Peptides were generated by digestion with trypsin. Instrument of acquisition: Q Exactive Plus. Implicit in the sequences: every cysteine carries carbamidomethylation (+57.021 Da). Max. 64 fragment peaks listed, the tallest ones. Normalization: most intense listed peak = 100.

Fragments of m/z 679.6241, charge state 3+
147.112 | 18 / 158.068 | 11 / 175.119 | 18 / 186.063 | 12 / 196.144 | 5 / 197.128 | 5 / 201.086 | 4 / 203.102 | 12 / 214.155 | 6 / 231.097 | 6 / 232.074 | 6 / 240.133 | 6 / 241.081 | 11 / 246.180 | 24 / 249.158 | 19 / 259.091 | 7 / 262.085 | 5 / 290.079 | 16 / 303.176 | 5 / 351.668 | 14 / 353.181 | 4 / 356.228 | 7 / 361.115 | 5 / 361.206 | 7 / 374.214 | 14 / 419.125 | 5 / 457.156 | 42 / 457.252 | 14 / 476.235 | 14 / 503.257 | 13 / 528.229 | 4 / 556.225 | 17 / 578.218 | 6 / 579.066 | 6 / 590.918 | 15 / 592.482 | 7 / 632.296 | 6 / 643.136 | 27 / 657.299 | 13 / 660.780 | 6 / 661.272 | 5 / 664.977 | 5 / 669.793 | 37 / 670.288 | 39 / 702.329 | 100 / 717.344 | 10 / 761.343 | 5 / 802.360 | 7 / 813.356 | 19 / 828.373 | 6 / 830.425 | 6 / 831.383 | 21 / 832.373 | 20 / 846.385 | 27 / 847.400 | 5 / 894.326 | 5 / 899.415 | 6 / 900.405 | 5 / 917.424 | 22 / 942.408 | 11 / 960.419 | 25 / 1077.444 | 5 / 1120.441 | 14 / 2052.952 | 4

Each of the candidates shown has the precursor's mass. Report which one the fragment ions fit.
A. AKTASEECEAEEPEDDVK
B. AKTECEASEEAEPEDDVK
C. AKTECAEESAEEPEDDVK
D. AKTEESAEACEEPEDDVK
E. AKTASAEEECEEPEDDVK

AKTEESAEACEEPEDDVK, option D. In terms of matched b and y ions, the counts are 10 for A, 7 for B, 9 for C, 13 for D and 11 for E.

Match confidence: almost certain, 99%
Annotated peaks:
147.112: y1
201.086: int(AE)
203.102: int(TE-CO)
231.097: int(TE)
232.074: int(AC)
241.081: int(EE-H2O)
246.180: y2
259.091: int(EE)
262.085: int(CE-CO)
290.079: int(CE)
351.668: y6++
361.115: int(EAC)
361.206: y3
419.125: int(CEE)
457.156: int(PEDD)
476.235: y4
556.225: int(PEDDV)
702.329: y6
717.344: b7
813.356: y7-H2O
828.373: b8-H2O
831.383: y7
846.385: b8
899.415: b9-H2O
900.405: b9-NH3
917.424: b9
942.408: y8-H2O
960.419: y8
1077.444: b10
1120.441: y9